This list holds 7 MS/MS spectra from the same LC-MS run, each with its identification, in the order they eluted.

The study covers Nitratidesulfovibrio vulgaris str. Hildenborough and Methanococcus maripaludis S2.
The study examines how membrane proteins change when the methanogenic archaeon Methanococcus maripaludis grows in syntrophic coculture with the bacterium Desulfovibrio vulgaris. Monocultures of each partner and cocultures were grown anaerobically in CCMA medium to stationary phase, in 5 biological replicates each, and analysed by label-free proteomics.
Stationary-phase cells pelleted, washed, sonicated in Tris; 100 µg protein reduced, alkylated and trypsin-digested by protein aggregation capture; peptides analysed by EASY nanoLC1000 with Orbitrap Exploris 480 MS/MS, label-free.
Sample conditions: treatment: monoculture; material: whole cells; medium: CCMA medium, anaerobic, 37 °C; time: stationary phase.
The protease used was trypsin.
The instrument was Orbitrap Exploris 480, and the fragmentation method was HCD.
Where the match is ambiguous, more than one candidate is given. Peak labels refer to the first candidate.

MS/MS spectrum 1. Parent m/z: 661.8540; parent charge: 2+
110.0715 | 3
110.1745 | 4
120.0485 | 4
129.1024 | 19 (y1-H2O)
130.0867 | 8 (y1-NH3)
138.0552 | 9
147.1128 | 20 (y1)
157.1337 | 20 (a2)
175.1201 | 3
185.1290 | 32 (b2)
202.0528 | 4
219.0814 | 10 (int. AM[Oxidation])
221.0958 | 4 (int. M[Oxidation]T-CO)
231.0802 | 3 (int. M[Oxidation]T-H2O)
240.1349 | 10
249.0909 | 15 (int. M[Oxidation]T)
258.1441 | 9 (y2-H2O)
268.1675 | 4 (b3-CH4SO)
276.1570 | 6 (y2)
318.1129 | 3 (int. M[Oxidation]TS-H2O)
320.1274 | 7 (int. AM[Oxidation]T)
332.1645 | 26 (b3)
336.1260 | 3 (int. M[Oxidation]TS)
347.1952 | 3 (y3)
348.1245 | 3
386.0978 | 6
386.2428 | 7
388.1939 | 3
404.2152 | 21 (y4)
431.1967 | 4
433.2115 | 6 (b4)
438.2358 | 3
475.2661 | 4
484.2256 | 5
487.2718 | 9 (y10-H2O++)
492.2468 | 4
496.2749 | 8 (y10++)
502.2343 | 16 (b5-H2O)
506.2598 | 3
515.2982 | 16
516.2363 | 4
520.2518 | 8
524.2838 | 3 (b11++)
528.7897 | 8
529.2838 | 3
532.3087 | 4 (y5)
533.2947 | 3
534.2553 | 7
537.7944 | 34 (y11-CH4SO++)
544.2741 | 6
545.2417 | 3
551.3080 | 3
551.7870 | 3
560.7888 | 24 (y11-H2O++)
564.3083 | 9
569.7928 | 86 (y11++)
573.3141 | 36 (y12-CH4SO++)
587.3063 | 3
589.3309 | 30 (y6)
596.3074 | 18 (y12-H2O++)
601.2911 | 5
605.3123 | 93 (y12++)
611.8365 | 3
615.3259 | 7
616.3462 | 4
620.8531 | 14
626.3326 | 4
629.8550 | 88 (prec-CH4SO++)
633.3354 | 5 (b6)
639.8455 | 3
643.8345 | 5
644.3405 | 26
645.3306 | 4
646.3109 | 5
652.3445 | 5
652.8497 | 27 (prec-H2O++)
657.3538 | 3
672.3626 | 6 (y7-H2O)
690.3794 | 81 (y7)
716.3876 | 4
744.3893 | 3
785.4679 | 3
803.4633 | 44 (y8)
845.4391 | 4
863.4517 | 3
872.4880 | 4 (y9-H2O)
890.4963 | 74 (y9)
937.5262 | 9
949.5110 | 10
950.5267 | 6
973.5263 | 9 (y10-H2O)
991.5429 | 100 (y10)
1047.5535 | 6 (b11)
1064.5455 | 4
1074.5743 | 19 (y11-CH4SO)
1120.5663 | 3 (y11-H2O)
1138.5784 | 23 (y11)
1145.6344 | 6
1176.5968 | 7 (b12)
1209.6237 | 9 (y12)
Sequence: IAM[Oxidation]TSITGKGAEK (prob. 99%)
Cleavages seen: 12 of 12

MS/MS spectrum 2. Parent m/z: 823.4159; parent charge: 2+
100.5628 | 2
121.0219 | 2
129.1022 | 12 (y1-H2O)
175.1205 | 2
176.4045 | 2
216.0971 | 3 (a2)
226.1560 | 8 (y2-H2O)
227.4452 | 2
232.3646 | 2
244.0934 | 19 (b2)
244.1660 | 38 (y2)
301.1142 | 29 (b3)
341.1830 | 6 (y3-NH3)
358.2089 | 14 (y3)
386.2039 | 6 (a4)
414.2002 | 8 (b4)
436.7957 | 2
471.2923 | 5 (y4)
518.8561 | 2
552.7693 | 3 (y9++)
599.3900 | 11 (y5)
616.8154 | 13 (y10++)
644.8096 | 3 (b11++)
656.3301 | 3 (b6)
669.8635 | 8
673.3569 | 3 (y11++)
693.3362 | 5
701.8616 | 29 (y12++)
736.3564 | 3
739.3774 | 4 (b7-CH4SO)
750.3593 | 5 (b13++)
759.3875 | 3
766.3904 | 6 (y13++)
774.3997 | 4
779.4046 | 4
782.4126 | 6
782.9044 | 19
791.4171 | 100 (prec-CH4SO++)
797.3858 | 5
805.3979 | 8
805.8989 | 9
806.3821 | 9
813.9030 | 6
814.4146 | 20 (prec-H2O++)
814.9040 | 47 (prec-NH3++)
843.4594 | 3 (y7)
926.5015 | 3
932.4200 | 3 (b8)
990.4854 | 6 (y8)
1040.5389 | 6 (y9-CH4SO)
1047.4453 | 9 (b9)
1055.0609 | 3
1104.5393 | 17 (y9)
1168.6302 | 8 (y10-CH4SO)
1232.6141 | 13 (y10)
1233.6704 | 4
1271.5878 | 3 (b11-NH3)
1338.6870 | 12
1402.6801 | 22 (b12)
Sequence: NEGIKNM[Oxidation]EDKLNPK (prob. 99%)
Cleavages seen: 13 of 13
Source protein: 5,10-methenyltetrahydromethanopterin hydrogenase (hmd, Q6M0Z1)

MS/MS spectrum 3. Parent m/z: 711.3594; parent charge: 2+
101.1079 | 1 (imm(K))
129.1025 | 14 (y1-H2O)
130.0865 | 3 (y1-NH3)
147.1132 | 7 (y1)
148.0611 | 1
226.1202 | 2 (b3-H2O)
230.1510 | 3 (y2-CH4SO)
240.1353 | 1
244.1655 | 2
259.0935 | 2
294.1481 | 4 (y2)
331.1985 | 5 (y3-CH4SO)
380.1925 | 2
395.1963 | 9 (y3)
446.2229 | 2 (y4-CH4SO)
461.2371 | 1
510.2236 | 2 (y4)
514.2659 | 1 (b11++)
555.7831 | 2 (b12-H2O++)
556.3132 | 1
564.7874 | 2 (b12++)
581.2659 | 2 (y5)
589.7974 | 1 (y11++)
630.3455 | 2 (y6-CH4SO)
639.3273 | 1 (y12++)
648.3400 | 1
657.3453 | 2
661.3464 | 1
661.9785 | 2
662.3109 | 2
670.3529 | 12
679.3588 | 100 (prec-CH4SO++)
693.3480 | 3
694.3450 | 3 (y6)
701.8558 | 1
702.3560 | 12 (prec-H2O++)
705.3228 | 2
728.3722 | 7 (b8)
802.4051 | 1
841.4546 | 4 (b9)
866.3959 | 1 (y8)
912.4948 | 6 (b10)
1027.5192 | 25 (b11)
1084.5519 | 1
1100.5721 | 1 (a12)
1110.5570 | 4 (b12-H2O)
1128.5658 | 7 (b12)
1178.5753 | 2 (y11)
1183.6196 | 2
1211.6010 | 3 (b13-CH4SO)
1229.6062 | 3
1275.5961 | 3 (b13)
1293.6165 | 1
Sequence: GSVGVRGDIADTM[Oxidation]K (prob. 99%)
Cleavages seen: 9 of 13
Source protein: Large ribosomal subunit protein uL30 (rpl30, Q6LXD2)

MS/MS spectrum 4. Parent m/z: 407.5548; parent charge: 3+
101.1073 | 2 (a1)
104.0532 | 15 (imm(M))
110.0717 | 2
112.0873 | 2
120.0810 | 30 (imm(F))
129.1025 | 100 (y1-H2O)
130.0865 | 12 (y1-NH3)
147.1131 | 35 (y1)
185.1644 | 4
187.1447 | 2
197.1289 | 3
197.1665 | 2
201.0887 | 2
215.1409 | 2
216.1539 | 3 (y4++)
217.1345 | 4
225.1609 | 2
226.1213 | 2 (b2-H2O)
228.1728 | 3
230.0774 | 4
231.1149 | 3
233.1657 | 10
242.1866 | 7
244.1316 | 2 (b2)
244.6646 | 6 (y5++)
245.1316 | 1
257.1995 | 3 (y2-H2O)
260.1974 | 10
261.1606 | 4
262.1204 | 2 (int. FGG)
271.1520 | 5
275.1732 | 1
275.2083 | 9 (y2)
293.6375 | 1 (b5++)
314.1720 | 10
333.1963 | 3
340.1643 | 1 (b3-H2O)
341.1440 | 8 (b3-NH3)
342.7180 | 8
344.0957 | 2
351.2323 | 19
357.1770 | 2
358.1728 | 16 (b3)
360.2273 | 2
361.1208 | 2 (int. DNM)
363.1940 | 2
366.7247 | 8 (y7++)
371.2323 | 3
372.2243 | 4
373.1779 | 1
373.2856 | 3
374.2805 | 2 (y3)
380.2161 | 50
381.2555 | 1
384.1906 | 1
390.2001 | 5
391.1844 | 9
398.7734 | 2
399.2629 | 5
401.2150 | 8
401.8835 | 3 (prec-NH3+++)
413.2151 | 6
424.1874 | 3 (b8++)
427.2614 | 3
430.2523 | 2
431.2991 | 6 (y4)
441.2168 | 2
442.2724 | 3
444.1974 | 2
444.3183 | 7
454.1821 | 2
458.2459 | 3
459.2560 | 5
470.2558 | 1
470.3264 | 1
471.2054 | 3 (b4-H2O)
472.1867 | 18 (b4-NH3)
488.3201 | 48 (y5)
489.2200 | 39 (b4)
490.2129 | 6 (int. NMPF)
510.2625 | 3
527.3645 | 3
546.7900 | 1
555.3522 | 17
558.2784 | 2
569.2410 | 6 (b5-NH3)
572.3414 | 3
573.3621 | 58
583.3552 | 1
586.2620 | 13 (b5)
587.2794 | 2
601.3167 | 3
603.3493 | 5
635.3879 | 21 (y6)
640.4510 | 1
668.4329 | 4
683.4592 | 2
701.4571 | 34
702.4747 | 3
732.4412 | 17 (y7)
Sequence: KDNMPFGGVKK (prob. 99%)
Cleavages seen: 9 of 10
Source protein: Lactaldehyde dehydrogenase (MMP1487, Q6LX65)

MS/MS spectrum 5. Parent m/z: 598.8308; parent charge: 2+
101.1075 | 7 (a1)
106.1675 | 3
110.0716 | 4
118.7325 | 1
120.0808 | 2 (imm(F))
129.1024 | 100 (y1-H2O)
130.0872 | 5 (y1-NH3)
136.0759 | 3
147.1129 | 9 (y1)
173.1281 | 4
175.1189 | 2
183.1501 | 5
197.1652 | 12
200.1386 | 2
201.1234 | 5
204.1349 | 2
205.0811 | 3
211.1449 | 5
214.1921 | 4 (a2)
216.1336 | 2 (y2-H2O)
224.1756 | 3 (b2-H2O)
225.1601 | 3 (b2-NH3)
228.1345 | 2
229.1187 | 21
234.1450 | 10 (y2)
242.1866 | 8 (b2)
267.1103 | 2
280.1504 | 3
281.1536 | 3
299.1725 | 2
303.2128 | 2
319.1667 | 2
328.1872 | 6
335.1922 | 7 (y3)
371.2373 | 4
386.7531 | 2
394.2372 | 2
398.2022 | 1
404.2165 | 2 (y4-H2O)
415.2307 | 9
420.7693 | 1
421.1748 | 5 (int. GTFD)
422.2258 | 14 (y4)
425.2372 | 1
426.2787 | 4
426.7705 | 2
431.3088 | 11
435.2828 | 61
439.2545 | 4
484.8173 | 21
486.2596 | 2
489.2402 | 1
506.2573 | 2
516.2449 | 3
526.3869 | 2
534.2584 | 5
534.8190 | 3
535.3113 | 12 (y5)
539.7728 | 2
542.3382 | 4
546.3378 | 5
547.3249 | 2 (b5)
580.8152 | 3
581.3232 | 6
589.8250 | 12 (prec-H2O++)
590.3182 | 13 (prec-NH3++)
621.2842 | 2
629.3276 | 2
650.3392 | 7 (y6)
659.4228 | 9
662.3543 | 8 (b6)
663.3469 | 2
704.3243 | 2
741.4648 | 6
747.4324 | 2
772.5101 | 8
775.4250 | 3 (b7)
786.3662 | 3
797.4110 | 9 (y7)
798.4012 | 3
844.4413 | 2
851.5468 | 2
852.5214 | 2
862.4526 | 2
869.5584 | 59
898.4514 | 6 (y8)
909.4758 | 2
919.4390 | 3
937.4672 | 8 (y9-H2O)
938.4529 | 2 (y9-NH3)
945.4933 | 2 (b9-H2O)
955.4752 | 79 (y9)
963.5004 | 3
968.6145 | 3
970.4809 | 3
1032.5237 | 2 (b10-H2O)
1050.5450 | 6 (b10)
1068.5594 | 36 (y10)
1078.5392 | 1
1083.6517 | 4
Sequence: KIGTFDISTSK (prob. 99%)
Cleavages seen: 10 of 10
Source protein: Probable tRNA sulfurtransferase (thiI, Q6LXJ6)
Apparently also in the isolation window: IDVPLIDKRK, charge 2, m/z 598.87; its peaks: 229.12 -> b2; 303.21 -> y2; 328.19 -> b3; 425.24 -> b4; 431.31 -> y3; 546.34 -> y4; 659.42 -> y5; 772.51 -> y6; 869.56 -> y7; 1083.65 -> y9

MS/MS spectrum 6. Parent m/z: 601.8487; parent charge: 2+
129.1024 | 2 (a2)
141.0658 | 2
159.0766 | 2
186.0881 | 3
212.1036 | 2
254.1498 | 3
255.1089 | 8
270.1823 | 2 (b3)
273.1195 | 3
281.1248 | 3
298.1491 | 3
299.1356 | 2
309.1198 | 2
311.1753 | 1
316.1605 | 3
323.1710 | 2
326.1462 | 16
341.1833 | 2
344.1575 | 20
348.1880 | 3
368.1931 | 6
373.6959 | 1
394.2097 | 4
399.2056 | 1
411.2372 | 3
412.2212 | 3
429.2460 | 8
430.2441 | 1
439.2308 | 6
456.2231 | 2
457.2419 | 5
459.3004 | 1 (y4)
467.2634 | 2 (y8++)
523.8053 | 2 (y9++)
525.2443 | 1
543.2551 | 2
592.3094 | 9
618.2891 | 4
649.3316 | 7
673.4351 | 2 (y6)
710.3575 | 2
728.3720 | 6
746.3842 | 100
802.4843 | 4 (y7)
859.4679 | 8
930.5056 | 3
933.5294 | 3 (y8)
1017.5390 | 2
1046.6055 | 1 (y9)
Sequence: GVLMETIVGKR (prob. 90%)
Cleavages seen: 5 of 10
Source protein: Hydrogenase expression/formation protein (hypE, Q6M0J6)
Apparently also in the isolation window: GGASAIPGPFGSGK, charge 2, m/z 601.81; its peaks: 186.09 -> b3; 273.12 -> b4; 344.16 -> b5; 348.19 -> y4; 457.24 -> b6; 592.31 -> y6; 649.33 -> y7; 746.38 -> y8; 859.47 -> y9; 930.51 -> y10; 1017.54 -> y11

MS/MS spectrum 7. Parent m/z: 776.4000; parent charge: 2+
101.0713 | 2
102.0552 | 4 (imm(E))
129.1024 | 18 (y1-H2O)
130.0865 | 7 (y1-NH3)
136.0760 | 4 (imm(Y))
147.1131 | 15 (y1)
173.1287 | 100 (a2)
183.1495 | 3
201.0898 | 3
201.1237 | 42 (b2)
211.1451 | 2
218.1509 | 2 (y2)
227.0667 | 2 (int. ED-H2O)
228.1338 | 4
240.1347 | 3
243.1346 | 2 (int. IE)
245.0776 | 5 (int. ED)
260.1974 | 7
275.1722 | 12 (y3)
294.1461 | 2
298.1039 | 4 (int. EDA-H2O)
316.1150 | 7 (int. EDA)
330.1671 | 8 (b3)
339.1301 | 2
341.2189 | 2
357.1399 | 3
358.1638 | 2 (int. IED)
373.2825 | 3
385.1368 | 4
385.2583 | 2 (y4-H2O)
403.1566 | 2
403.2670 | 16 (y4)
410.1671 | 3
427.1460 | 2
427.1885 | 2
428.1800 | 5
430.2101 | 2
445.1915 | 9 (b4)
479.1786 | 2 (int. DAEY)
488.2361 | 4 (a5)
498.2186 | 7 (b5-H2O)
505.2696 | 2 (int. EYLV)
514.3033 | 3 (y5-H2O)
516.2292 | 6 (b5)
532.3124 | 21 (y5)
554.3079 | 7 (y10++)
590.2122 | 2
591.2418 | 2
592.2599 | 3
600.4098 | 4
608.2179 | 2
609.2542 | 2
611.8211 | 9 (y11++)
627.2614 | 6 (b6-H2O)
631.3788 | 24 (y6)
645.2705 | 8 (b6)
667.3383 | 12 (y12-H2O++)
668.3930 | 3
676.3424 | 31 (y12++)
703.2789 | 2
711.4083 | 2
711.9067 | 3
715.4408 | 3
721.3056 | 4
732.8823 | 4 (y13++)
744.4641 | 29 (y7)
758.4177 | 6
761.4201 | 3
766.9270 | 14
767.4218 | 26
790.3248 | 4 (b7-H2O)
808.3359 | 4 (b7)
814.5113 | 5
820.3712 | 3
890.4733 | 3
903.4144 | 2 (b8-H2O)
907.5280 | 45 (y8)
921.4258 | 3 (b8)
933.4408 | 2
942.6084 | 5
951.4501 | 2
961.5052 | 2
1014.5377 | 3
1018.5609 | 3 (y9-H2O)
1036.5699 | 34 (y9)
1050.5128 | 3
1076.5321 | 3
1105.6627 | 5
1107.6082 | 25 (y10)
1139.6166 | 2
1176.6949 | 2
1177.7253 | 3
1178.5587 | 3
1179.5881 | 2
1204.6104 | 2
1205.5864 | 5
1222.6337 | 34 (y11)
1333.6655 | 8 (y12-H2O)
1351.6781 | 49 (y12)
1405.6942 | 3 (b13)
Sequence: SIEDAEYLVEKGAK (prob. 99%)
Cleavages seen: 13 of 13
Source protein: 1-(5-phosphoribosyl)-5-[(5-phosphoribosylamino)methylideneamino] imidazole-4-carboxamide isomerase (hisA, P62357)
Apparently also in the isolation window: QSGTAYKVDVQLLK, charge 2, m/z 775.43; its peaks: 260.20 -> y2; 373.28 -> y3; 600.41 -> y5; 715.44 -> y6; 814.51 -> y7; 1105.66 -> y9; 1176.69 -> y10